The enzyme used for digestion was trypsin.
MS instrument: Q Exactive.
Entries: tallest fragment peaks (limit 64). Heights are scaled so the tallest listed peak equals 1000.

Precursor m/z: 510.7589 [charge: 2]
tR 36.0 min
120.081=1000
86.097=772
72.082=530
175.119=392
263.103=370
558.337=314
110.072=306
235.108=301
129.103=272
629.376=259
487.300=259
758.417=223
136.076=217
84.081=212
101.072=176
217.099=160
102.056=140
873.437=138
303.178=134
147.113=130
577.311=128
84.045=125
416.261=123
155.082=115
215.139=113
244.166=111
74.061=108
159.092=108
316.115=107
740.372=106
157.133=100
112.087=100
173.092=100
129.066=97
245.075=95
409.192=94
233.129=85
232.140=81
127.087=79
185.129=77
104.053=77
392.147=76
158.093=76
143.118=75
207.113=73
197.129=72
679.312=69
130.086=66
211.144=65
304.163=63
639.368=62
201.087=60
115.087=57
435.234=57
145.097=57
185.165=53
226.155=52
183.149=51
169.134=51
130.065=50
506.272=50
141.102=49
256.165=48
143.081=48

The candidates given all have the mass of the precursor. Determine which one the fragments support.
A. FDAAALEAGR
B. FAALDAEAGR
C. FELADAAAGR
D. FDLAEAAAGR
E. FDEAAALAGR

E; FDEAAALAGR. Counting the matched b and y ions gives 6 for A, 4 for B, 4 for C, 6 for D and 11 for E.

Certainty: 99%
Assigned peaks:
175.119,y1
232.140,y2
303.178,y3
416.261,y4
487.300,y5
558.337,y6
629.376,y7
758.417,y8
873.437,y9
263.103,b2
392.147,b3
158.093,y1-17
235.108,a2
101.072,internal AG-28
115.087,internal AA-28
129.066,internal AG
143.081,internal AA
157.133,internal AL-28
173.092,internal EA-28
185.129,internal AL
201.087,internal EA
245.075,internal DE
256.165,internal AAL
316.115,internal DEA
84.045,E-18 immonium
86.097,L/I immonium
102.056,E immonium
112.087,R-17 immonium
120.081,F immonium